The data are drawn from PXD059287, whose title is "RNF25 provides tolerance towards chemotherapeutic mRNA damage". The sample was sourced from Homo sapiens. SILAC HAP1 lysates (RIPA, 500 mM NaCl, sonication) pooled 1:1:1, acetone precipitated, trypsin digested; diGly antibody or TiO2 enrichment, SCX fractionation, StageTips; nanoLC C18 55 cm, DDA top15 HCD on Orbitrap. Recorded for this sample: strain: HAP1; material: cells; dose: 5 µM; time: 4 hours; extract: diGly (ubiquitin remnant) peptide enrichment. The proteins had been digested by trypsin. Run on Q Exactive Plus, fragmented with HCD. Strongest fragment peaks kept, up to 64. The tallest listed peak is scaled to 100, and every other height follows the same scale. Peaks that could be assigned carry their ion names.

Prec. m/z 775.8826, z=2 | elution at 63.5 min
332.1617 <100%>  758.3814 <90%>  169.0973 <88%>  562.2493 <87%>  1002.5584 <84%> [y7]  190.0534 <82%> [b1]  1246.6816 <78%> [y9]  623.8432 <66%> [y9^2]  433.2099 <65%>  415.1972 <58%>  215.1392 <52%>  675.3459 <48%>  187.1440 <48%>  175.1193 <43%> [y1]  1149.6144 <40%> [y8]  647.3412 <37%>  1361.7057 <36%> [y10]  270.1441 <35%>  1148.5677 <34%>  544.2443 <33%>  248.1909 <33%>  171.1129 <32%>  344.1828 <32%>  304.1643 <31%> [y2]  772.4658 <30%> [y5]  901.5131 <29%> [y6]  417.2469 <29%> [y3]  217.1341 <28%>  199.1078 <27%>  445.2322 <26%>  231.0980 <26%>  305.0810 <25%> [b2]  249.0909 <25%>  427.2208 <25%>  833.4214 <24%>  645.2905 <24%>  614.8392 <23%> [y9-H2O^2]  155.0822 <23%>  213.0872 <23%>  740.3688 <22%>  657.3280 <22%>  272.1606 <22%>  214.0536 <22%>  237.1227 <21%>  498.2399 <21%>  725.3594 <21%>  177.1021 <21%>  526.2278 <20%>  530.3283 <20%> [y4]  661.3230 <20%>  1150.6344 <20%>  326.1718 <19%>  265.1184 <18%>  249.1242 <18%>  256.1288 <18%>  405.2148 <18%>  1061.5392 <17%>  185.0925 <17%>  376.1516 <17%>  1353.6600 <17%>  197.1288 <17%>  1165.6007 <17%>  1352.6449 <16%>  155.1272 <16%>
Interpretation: [+42.0106]-M[+15.9949]DPFTEK[+114.0429]LLER 99%
Modified residues: acetylation on the N-terminus, oxidation on M1 and a diglycine remnant of ubiquitin on K7 | Elemental formula: C67H107N17O23S | Error: +3.9 ppm | Matched intensity: 28% | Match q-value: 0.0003 | Protein: Anillin (ANLN, Q9NQW6) | Neutral mass: 1549.751 Da | Residues the ladder does not order: none